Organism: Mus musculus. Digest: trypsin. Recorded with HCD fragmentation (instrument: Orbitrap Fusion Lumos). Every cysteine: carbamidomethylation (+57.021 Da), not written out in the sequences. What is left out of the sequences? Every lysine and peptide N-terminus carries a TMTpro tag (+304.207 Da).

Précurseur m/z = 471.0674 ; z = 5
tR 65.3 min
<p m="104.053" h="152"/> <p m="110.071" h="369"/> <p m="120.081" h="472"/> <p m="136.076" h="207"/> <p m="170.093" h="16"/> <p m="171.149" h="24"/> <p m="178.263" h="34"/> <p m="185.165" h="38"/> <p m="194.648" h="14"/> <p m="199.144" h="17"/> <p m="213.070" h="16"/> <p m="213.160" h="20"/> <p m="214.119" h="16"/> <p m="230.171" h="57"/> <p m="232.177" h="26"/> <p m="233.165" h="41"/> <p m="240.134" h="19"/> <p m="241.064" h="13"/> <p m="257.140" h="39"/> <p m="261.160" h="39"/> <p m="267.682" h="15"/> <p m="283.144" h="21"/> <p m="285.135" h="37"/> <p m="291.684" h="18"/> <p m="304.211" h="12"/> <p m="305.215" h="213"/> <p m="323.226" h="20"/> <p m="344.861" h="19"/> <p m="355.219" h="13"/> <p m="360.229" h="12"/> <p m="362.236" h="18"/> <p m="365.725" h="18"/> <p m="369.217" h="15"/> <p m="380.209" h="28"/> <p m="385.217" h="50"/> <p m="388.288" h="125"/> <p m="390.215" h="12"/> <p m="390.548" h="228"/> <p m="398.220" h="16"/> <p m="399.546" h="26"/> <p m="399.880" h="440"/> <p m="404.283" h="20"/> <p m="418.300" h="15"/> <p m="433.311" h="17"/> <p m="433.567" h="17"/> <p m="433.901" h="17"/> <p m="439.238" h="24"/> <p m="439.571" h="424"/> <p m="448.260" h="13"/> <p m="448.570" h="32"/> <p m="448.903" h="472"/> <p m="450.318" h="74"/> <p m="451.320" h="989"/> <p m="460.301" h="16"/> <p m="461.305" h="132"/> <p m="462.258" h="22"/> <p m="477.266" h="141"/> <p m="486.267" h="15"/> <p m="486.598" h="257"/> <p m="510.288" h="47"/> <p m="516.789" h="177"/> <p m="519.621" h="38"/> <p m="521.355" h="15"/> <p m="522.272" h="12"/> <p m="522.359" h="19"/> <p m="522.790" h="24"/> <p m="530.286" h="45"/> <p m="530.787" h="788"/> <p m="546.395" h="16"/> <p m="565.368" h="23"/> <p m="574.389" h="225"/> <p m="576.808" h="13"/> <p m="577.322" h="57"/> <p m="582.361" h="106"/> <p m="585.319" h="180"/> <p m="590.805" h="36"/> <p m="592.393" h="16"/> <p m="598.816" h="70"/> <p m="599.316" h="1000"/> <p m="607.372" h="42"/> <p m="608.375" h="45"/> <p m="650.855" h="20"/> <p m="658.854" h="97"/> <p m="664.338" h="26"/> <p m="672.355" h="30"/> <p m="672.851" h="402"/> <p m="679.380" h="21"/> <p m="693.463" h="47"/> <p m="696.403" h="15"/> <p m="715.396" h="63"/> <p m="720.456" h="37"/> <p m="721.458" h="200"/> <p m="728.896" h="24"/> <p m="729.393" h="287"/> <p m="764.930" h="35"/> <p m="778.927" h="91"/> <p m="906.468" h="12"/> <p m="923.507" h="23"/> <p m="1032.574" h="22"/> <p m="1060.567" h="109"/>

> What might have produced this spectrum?
FREWHHFLVVNMK [0.99]

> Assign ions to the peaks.
104.053: imm. M, 110.071: imm. H, 120.081: imm. F, 171.149: internal-VV-CO, 185.165: internal-LV-CO, 199.144: internal-VV, 213.160: internal-LV, 214.119: internal-VN, 233.165: internal-FL-CO, 257.140: internal-HF-CO, 261.160: internal-FL, 285.135: internal-HF, 291.684: y2^2, 305.215: intact tag, 360.229: internal-FLV, 369.217: b3^2, 398.220: internal-HFL, 399.880: b6^3, 433.311: y1-H2O, 448.903: b7^3, 451.320: y1, 462.258: b4^2, 486.598: b8^3, 519.621: b9^3, 522.272: b5-NH3^2, 530.787: b5^2, 582.361: y2, 590.805: b6-NH3^2, 599.316: b6^2, 664.338: b7-NH3^2, 672.851: b7^2, 679.380: y3-NH3, 696.403: y3, 729.393: b8^2, 778.927: b9^2, 923.507: b4, 1032.574: a5, 1060.567: b5